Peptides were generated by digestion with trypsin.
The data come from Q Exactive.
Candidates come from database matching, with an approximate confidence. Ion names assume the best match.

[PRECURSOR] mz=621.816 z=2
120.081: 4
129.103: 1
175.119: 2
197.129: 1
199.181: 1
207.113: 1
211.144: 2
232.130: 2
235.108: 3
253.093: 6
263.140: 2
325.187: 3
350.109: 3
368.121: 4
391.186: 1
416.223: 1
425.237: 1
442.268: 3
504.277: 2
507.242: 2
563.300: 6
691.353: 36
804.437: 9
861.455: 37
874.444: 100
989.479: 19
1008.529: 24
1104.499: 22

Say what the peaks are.
y1 +R at 175.12; y4 +SGP at 416.22; y5 +F at 563.30; y7 +GA at 691.35; y8 +L at 804.44; y9 +G at 861.46; y10 +F at 1008.53; b2 +FS at 235.11; a2 at 207.11; immonium F at 120.08

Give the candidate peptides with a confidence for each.
FSFGLGAFSGPR
P(correct): 99%

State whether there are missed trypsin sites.
Zero missed sites.

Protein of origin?
Amine oxidase [copper-containing] 3 (AOC3, Q16853), residues 337 to 348.

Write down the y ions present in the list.
y1, y4, y5, y7, y8, y9 and y10.